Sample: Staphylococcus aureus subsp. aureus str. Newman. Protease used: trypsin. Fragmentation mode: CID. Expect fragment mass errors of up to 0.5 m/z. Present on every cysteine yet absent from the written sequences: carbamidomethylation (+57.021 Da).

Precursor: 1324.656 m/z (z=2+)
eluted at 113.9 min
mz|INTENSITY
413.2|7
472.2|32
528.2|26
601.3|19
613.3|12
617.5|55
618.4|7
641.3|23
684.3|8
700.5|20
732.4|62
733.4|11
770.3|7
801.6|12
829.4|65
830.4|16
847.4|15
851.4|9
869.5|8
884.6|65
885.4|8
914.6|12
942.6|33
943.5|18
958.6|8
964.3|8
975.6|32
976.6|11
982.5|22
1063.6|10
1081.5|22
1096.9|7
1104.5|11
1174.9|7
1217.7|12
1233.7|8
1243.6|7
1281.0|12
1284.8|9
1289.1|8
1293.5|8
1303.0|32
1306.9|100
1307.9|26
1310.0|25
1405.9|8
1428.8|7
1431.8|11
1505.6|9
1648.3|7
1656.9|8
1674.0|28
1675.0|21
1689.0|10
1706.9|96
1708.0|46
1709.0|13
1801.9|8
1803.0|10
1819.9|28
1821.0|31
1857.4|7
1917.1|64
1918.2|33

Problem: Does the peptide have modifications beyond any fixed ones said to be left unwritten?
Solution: Modifications to report: none.

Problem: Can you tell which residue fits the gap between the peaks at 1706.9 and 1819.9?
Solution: Difference 113.0, in line with leucine or isoleucine (L/I) (residue mass 113.1).

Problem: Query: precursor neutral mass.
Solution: The value is 2647.297 Da, the product of (m/z − 1.00728) and 2.

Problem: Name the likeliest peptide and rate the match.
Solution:
#1 SRLDEVEIPYQTLEQDDIESIR [99%]

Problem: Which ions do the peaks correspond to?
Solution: b4 = 472.2 | b5 = 601.3 | y5 = 617.5 | y5 M+1 = 618.4 | b6 = 700.5 | y6 = 732.4 | y6 M+1 = 733.4 | a7 = 801.6 | b7 = 829.4 | b7 M+1 = 830.4 | y7 = 847.4 | a8 = 914.6 | b8 = 942.6 | b8 M+1 = 943.5 | y8-NH3 = 958.6 | y8 = 975.6 | y8 M+1 = 976.6 | y9 = 1104.5 | a10 = 1174.9 | y10 = 1217.7 | y12-H2O = 1428.8 | b12 = 1431.8 | b14-NH3 = 1656.9 | b14 = 1674.0 | b14 M+1 = 1675.0 | y14-H2O = 1689.0 | y14 = 1706.9 | y14 M+1 = 1708.0 | y15-NH3 = 1803.0 | y15 = 1819.9 | y15 M+1 = 1821.0 | b16 = 1917.1 | b16 M+1 = 1918.2

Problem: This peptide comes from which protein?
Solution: Uncharacterized protein (NWMN_1324, A0A0H3KGE4), residues 233 to 254.

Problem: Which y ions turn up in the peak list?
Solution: y5, y6, y7, y8, y9, y10, y14 and y15.

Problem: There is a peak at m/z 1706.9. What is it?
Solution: m/z 1706.9 is assigned as y14, that is, the last 14 residues (PYQTLEQDDIESIR), charge 1+.